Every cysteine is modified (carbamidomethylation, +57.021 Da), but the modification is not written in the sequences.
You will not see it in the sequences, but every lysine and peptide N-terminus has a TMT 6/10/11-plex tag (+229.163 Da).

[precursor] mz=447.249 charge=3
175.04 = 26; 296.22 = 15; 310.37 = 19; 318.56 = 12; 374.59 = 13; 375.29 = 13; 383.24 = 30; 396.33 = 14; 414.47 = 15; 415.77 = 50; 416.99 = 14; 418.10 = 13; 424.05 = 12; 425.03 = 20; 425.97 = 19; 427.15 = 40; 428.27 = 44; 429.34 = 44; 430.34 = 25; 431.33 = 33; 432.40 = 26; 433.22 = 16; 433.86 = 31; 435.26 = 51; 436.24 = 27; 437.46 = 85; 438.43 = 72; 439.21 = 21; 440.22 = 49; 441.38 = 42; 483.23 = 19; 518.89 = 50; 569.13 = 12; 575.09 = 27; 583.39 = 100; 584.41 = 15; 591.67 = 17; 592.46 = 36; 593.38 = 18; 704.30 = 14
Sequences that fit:
* RLHEEAAER, 98%
Chemical formula: C53[13C]4H95N18[15N]O18; Bonds covered: 5 of 8; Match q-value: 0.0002
Identified fragments: y1 = 175.04, y3 = 375.29, b4²⁺ = 383.24, b6²⁺ = 483.23, b7²⁺ = 518.89, b8²⁺ = 583.39, y6 = 704.30

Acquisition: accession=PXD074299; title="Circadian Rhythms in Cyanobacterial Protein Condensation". This one is from Synechococcus elongatus PCC 7942 = FACHB-805. Experimental condition: strain: PCC 7942; time: dawn; extract: soluble supernatant fraction. The proteins underwent trypsin digestion. Spectra were recorded on Orbitrap Fusion Lumos using CID fragmentation. The fragment scans are low resolution (about ±0.5 m/z).